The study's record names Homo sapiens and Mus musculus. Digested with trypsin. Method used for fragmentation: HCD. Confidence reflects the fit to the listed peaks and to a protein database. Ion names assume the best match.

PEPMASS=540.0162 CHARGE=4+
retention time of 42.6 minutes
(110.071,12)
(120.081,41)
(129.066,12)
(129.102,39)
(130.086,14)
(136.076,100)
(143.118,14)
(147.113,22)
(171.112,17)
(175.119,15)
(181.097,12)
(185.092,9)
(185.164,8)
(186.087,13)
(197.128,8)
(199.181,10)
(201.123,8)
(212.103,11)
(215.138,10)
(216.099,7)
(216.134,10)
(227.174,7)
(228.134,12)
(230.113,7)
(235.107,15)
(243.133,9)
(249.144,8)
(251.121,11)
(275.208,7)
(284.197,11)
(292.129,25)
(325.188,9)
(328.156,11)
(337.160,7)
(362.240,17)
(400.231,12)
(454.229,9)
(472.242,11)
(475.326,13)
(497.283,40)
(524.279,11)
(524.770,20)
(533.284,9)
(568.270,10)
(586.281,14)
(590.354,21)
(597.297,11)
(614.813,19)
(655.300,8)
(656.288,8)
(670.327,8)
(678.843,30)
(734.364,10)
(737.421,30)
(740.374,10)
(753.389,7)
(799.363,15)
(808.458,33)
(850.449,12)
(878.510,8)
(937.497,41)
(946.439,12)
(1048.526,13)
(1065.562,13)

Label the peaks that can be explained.
y1 +K (147.11) | y2 +K (275.21) | y3 +S (362.24) | y4 +I (475.33) | y5 +D (590.35) | y6 +F (737.42) | y7 +A (808.46) | y8 +E (937.50) | y9 +Q (1065.56) | y9(2+) (533.28) | y10(2+) +Y (614.81) | y12(2+) +GA (678.84) | b2 +QT (230.11) | b4 +IE (472.24) | b5 +N (586.28) | y1-H2O (129.10) | y1-NH3 (130.09) | y9-NH3 (1048.53) | y9-H2O(2+) (524.28) | y9-NH3(2+) (524.77) | y12-NH3(2+) (670.33) | y13-NH3(2+) (734.36) | b2-H2O (212.10) | b3-H2O (325.19) | b4-H2O (454.23) | b5-H2O (568.27) | b6-H2O (655.30) | b6-NH3 (656.29) | internal GA (129.07) | internal QG (186.09) | internal TI-H2O (197.13) | internal IS (201.12) | internal TI (215.14) | internal SQ (216.10) | internal SK (216.13) | internal AY (235.11) | internal IE (243.13) | internal YQ (292.13) | imm F (120.08) | imm Y (136.08)

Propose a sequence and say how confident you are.
QTIENSQGAYQEAFDISKK [99%]

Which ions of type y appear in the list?
y1, y2, y3, y4, y5, y6, y7, y8, y9, y10 and y12.

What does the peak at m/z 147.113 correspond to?
The ion at m/z 147.113 is y1, corresponding to the last residue (K), charge 1+.

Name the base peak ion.
The peak at m/z 136.076 is the ion imm Y, which here means the immonium ion of tyrosine.

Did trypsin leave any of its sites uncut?
After K18; 1 in total.